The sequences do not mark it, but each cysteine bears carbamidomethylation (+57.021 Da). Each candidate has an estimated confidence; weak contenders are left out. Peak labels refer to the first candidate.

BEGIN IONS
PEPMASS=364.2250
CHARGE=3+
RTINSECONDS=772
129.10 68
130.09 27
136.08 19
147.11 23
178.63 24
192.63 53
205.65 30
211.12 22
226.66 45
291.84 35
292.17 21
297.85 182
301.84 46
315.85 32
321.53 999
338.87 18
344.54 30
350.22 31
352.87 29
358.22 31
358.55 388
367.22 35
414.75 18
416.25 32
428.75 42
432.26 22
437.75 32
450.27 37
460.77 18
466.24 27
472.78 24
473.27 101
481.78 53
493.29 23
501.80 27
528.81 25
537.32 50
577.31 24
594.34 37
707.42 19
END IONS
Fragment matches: precursor-NH3 3+ at 358.55, y1-H2O at 129.10, b3 2+ at 192.63, b7-NH3 2+ at 428.75, y5 at 594.34, b3-NH3 at 367.22, precursor-H2O 3+ at 358.22, y1-NH3 at 130.09, y8-NH3 2+ at 501.80, y5-NH3 at 577.31, b8 2+ at 472.78, y1 at 147.11, b2-NH3 at 211.12, y7 2+ at 432.26, imm Y at 136.08, y6 at 707.42
Assignment: ARRLGYRAK [99%]
Formula: C47H83N19O11
Monoisotopic mass: 1089.6519 Da
Mass error: +1.1 ppm
Bond coverage: 4 of 8
Neutral mass: 1089.653 Da
Residues the ladder does not order: A1-R2, G5-A8

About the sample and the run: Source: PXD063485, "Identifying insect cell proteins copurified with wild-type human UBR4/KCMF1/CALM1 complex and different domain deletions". The sample was taken from Trichoplusia ni. The digestion used trypsin. The fragmentation method was HCD, and the measurements were made on Orbitrap Exploris 480.